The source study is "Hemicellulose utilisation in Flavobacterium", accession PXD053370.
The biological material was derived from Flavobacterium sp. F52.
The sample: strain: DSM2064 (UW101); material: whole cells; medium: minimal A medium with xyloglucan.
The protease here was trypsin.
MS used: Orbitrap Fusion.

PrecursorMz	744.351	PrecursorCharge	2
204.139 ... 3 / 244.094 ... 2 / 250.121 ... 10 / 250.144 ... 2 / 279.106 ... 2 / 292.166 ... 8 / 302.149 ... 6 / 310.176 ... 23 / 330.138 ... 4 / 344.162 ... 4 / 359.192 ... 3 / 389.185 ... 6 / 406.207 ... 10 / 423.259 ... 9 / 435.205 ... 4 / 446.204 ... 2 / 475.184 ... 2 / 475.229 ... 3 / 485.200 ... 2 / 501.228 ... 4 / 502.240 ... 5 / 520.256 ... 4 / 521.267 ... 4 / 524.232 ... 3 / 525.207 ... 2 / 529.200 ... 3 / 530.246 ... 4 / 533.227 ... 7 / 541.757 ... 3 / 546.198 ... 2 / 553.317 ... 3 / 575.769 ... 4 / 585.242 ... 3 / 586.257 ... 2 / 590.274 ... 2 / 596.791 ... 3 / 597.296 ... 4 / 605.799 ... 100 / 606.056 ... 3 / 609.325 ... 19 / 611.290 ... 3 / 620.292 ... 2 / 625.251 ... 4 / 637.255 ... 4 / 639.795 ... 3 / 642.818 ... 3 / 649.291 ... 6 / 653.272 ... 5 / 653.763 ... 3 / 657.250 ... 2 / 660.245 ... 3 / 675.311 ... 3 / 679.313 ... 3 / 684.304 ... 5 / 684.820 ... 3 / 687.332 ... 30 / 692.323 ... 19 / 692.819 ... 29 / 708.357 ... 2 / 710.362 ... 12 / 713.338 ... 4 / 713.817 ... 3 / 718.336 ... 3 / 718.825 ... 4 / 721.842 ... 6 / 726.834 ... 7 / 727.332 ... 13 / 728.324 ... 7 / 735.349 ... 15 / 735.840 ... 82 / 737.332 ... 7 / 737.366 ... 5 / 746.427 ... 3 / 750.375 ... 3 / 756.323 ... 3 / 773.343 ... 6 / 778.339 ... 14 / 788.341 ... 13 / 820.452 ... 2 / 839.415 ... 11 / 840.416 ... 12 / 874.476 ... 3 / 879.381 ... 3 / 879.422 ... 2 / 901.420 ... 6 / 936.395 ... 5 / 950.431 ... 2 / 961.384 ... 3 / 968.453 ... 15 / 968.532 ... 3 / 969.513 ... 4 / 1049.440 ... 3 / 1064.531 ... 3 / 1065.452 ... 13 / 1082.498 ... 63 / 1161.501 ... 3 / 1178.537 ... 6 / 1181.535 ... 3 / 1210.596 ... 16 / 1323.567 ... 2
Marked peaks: 244.094 [internal NE] | 250.121 [a2] | 292.166 [y2-H2O] | 310.176 [y2] | 389.185 [b3-NH3] | 406.207 [b3] | 423.259 [y3] | 501.228 [internal KNEE] | 502.240 [b4-H2O] | 520.256 [b4] | 533.227 [b9++] | 541.757 [y9++] | 596.791 [y10-H2O++] | 597.296 [y10-NH3++] | 605.799 [y10++] | 609.325 [y5] | 649.291 [b5] | 687.332 [y11++] | 710.362 [y6] | 735.349 [precursor-H2O++] | 735.840 [precursor-NH3++] | 778.339 [b6] | 839.415 [y7] | 879.381 [b7] | 936.395 [b8] | 950.431 [y8-H2O] | 968.453 [y8] | 1065.452 [b9] | 1082.498 [y9] | 1161.501 [b10-NH3] | 1178.537 [b10] | 1210.596 [y10] | 1323.567 [b11-H2O]
Peptide call: NYKNEETGEIYK, probability 0.99
Mods: none; Monoisotopic mass: 1486.6940 Da; Bond coverage: 10 of 11; Neutral mass: 1486.687 Da